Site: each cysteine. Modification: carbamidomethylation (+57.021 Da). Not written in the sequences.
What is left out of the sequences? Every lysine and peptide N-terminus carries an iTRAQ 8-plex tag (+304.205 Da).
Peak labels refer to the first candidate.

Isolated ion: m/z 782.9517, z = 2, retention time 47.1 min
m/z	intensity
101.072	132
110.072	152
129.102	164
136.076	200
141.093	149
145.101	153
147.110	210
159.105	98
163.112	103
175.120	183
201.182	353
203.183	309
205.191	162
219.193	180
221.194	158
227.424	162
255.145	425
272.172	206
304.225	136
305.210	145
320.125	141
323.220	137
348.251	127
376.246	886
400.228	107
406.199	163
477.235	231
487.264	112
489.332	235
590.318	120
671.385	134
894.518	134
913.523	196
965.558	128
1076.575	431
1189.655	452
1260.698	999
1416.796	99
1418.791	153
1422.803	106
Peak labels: 175.120 = y1+, 272.172 = y2+, 400.228 = y3+, 487.264 = y4+, 671.385 = y6+, 913.523 = y8+, 1076.575 = y9+, 1189.655 = y10+, 376.246 = b1+, 489.332 = b2+, 894.518 = b5+, 965.558 = b6+, 255.145 = y2-NH3+, 348.251 = a1+, 406.199 = internal-IYE, 477.235 = internal-YELA, 101.072 = Q immonium, 136.076 = Y immonium, 305.210 = tag ion
Candidate: AIYELAISQPR
Match probability: 99%
Not ruled out: none found
Modifications: only the fixed ones; Calculated mass: 1563.8927 Da; Mass error: -2.5 ppm; Explained intensity: 52%; Bond coverage: 9 of 10

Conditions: The sample is from Capra hircus. Recorded for this sample: strain: Anhui white goat; material: ovary; itraq mix: prepubertal and pubertal ovaries. The protease here was trypsin. The experiment used Q Exactive HF as its mass spectrometer.